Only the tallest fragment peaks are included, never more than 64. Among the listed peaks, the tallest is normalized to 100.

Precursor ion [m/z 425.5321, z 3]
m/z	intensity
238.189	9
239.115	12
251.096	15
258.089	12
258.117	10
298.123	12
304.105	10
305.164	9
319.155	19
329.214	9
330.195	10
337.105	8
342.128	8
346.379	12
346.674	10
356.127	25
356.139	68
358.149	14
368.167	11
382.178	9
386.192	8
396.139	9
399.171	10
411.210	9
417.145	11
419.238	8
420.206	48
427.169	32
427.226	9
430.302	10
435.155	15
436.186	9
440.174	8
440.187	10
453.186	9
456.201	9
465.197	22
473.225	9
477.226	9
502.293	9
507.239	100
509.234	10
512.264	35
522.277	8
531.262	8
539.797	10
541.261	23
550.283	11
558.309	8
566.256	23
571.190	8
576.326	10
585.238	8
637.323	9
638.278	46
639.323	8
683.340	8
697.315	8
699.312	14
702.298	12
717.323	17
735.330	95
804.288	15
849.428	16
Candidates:
- ASMHLPMSTDGK (confidence 0.99)
Calculated monoisotopic mass: 1273.5795 Da; Share of listed intensity explained: 42%; Cleavages seen: 6 of 11; Source protein: Methylcrotonyl-CoA carboxylase biotin-containing subunit (CCNA_02250, A0A0H3C9X8); Species: Caulobacter vibrioides
Peaks accounted for: {"y3": 319.155, "int(SMH)": 356.139, "y7^2+": 368.167, "y4": 420.206, "b4": 427.169, "int(MSTD)": 435.155, "y5": 507.239, "y6": 638.278, "y7-18": 717.323, "y7": 735.330}

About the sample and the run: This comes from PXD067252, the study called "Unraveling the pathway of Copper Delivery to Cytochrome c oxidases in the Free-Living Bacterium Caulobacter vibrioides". Taxonomy: Caulobacter vibrioides NA1000. Recorded for this sample: strain: NA1000; material: whole cells. Protein digestion was performed with trypsin. Tandem mass spectra were obtained on timsTOF Pro.